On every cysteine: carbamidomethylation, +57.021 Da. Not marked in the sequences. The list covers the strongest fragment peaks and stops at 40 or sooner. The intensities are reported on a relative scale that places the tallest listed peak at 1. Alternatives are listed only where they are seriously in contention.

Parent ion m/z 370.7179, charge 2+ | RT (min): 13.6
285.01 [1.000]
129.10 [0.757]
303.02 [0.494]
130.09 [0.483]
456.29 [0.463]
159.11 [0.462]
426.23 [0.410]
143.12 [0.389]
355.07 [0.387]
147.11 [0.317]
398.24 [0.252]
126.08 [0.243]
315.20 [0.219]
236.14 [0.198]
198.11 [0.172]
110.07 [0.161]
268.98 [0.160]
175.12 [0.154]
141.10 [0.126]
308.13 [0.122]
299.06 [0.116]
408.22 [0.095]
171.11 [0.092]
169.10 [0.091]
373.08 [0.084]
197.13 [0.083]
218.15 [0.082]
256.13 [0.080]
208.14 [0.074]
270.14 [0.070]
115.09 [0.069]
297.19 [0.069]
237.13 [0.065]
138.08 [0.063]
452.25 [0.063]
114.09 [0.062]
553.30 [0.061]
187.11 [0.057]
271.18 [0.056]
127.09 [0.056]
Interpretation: TPLNPAK - more likely than not, 80% or another sequence or form - less likely, 20%
Explained peaks:
285.01 [1.000] "n/a"
129.10 [0.757] "y1-H2O"
303.02 [0.494] "n/a"
130.09 [0.483] "y1-NH3"
456.29 [0.463] "n/a"
159.11 [0.462] "n/a"
426.23 [0.410] "b4"
143.12 [0.389] "n/a"
355.07 [0.387] "n/a"
147.11 [0.317] "y1"
398.24 [0.252] "a4"
126.08 [0.243] "n/a"
315.20 [0.219] "y3"
236.14 [0.198] "n/a"
198.11 [0.172] "n/a"
110.07 [0.161] "n/a"
268.98 [0.160] "n/a"
175.12 [0.154] "n/a"
141.10 [0.126] "n/a"
308.13 [0.122] "n/a"
299.06 [0.116] "n/a"
408.22 [0.095] "b4-H2O"
171.11 [0.092] "a2"
169.10 [0.091] "n/a"
373.08 [0.084] "n/a"
197.13 [0.083] "n/a"
218.15 [0.082] "y2"
256.13 [0.080] "n/a"
208.14 [0.074] "n/a"
270.14 [0.070] "n/a"
115.09 [0.069] "n/a"
297.19 [0.069] "y3-H2O"
237.13 [0.065] "n/a"
138.08 [0.063] "n/a"
452.25 [0.063] "n/a"
114.09 [0.062] "n/a"
553.30 [0.061] "n/a"
187.11 [0.057] "n/a"
271.18 [0.056] "n/a"
127.09 [0.056] "n/a"

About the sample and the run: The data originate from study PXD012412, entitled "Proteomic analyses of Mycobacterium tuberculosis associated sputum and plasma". Species listed for the study: Mycobacterium tuberculosis and Homo sapiens. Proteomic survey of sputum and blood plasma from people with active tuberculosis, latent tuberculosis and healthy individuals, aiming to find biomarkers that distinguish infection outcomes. Conditions of this sample: extract: FASP tryptic digest. Digestion of the proteins employed trypsin. These are HCD spectra acquired on Q Exactive.